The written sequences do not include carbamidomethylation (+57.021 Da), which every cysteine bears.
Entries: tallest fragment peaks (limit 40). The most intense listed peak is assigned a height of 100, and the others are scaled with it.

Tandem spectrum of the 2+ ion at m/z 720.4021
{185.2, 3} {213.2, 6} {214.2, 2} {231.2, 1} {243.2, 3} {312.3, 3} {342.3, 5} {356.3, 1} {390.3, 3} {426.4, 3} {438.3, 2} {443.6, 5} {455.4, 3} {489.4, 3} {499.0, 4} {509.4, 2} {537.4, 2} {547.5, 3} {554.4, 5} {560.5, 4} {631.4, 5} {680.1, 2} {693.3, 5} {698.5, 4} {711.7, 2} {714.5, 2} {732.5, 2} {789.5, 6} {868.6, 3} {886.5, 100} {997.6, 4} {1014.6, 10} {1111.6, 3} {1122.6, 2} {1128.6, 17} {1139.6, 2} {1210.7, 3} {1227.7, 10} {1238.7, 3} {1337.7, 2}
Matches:
1. LVVNQPGTAAVGSAR 0.99
Molecular formula: C61H106N20O20 | Calculated monoisotopic mass: 1438.7892 Da | Precursor error: +0.3 ppm | Intensity explained: 81% | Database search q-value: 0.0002 | Observed mass: 1438.790 Da | Order taken from the database: L1-V2, G12-R15
Fragment annotation: 185.2 -> a2 | 213.2 -> b2 | 312.3 -> b3 | 390.3 -> y4 | 426.4 -> b4 | 489.4 -> y5 | 499.0 -> y11-H2O(2+) | 537.4 -> b5-NH3 | 554.4 -> b5 | 560.5 -> y6 | 631.4 -> y7 | 711.7 -> precursor-H2O(2+) | 714.5 -> y8-H2O | 732.5 -> y8 | 789.5 -> y9 | 868.6 -> y10-H2O | 886.5 -> y10 | 997.6 -> y11-NH3 | 1014.6 -> y11 | 1111.6 -> y12-NH3 | 1128.6 -> y12 | 1210.7 -> y13-NH3 | 1227.7 -> y13

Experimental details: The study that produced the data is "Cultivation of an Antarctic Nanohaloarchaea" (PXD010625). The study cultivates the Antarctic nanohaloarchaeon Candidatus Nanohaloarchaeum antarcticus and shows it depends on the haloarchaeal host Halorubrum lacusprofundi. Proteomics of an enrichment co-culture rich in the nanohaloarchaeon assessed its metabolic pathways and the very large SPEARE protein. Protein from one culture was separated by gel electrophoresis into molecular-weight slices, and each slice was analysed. Recorded for this sample: run type: fraction series; organism: Candidatus Nanohaloarchaeum antarcticus with Halorubrum lacusprofundi (enrichment co-culture); material: cells (whole cell protein extract); extract: SDS-PAGE gel slice, in-gel trypsin digest; fraction: gel slice 52-95 kDa. Protease used: trypsin. Acquired on Orbitrap Fusion Lumos. Low-resolution MS/MS; allow 0.5 m/z on fragment masses.